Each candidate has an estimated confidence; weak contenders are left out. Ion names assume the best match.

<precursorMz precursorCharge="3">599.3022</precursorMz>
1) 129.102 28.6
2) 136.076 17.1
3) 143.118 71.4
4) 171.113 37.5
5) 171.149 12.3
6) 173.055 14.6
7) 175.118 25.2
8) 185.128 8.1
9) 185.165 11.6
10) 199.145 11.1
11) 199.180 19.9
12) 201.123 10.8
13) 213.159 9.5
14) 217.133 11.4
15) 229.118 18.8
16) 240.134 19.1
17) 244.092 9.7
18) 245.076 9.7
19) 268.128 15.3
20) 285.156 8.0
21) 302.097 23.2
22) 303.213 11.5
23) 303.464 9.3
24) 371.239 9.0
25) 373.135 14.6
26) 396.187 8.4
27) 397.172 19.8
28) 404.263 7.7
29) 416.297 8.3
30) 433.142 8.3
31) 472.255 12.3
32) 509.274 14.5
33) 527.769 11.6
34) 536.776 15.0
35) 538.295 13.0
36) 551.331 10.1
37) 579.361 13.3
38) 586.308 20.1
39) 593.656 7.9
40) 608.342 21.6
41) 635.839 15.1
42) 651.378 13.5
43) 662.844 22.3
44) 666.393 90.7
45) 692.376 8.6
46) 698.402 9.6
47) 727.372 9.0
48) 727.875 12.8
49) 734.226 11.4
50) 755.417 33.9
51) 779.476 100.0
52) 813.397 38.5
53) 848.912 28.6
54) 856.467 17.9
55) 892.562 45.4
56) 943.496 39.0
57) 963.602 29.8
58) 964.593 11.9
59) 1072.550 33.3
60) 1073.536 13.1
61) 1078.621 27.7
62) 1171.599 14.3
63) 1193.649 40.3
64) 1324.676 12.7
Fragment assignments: y1-H2O (129.10), immonium Y (136.08), a2 (143.12), b2 (171.11), internal GD (173.06), internal AI (185.13), internal IS (201.12), internal AGD (244.09), internal DE (245.08), internal GDE (302.10), y2 (303.21), internal AGDE (373.14), y3 (416.30), y4 (579.36), y11++ (662.84), y5 (666.39), y12++ (727.37), y12++ M+1 (727.88), y6 (779.48), y14++ (813.40), y15++ (848.91), y7 (892.56), y8 (963.60), y9 (1078.62), y10 (1193.65), y11 (1324.68)
Putative peptide: VAGDEMDDAIISYIRK (confidence 0.99)
Formula: C77H126N20O27S
Precursor error: +1.4 ppm
Explained intensity: 56%
Bonds covered: 13 of 15
Precursor neutral mass: 1794.885 Da
Likely co-fragmented peptide: QGVEIVVESTGFFTKR/3 at m/z 599.66, with y1 (175.12), b3 (285.16), y3 (404.26), y4 (551.33), y5 (698.40), y6 (755.42), y7 (856.47), y8 (943.50)

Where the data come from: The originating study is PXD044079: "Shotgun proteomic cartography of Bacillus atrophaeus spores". The specimen is from Bacillus atrophaeus ATCC 9372. The sample: strain: ATCC 9372; material: spores; extract: SDS-PAGE single band, trypsin digest. The protease used was trypsin. Instrument: Q Exactive HF.